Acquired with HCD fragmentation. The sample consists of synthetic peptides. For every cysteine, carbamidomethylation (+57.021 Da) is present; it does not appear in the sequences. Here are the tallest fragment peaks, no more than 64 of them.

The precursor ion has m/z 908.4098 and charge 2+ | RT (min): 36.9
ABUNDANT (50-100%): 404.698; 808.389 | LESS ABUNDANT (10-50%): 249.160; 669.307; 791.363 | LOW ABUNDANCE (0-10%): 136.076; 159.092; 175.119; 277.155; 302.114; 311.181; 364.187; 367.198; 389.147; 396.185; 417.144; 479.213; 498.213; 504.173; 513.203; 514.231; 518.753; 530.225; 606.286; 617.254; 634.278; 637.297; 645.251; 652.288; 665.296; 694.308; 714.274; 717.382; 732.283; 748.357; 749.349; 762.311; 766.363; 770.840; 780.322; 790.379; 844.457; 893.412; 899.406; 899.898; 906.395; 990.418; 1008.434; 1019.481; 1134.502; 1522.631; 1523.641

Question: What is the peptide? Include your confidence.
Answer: YISDWDLDPGRCYR
Estimated confidence: 0.99
Other candidates: none

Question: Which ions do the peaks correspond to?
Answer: 175.119 y1 | 498.213 y3 | 808.389 y6 | 518.753 y8^2 | 669.307 y10^2 | 277.155 b2 | 364.187 b3 | 479.213 b4 | 665.296 b5 | 780.322 b6 | 893.412 b7 | 1008.434 b8 | 694.308 y5-NH3 | 791.363 y6-NH3 | 906.395 y7-NH3 | 1019.481 y8-NH3 | 1134.502 y9-NH3 | 1522.631 y12-NH3 | 762.311 b6-H2O | 990.418 b8-H2O | 249.160 a2 | 637.297 a5 | 899.406 p-H2O^2 | 899.898 p-NH3^2 | 302.114 internal DW | 311.181 internal PGR | 389.147 internal SDW | 417.144 internal DWD | 504.173 internal SDWD | 530.225 internal DWDL | 634.278 internal PGRCY | 136.076 immonium Y | 159.092 immonium W | 1523.641 y12-NH3 iso1